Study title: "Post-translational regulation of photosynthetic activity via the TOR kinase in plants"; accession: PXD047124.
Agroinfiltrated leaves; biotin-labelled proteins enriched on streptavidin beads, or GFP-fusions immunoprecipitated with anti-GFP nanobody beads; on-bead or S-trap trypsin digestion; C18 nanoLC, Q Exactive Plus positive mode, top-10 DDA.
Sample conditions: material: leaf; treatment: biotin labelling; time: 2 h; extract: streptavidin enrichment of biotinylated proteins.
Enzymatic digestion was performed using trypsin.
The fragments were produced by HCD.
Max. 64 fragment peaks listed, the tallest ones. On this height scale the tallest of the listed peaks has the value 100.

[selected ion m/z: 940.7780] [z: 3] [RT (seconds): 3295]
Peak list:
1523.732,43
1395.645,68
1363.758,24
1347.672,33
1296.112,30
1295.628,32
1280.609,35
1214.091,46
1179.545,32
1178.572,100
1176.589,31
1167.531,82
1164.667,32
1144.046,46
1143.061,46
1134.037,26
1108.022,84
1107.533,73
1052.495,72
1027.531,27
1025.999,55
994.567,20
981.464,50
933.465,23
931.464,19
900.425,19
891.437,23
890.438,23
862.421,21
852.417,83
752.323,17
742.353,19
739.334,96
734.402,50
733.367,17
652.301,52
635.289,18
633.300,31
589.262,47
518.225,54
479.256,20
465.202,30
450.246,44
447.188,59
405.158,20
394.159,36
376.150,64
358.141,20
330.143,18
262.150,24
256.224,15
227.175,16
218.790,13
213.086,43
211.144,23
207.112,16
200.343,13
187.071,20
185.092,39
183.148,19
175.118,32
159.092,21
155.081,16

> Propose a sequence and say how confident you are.
- ETYAAAYGEDLLKDLDAELSSN[Deamidated]FQR (0.90)
- ETYAAAYGEDLLKDLDAELSSNFQ[Deamidated]R (0.05)
Positional isomers that this scan does not fully resolve.

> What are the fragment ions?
{"y1": 175.12, "GE internal": 187.07, "b2-H2O": 213.09, "LL internal": 227.18, "b3-H2O": 376.15, "b3": 394.16, "b4-H2O": 447.19, "y3": 450.25, "b4": 465.20, "b5-H2O": 518.23, "b6-H2O": 589.26, "y5-NH3": 635.29, "y5": 652.30, "y6": 739.33, "b7-H2O": 752.32, "y7": 852.42, "y8": 981.46, "y18 2+": 1026.00, "y9": 1052.50, "y19 2+": 1107.53, "y20-H2O 2+": 1134.04, "y20 2+": 1143.06, "y10": 1167.53, "y21 2+": 1178.57, "y22 2+": 1214.09, "y11": 1280.61, "y23 2+": 1295.63, "y12": 1395.65, "y13": 1523.73}

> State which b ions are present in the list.
b3 and b4.

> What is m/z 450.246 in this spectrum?
m/z 450.246, ion y3, the last 3 residues (FQR), charge 1+.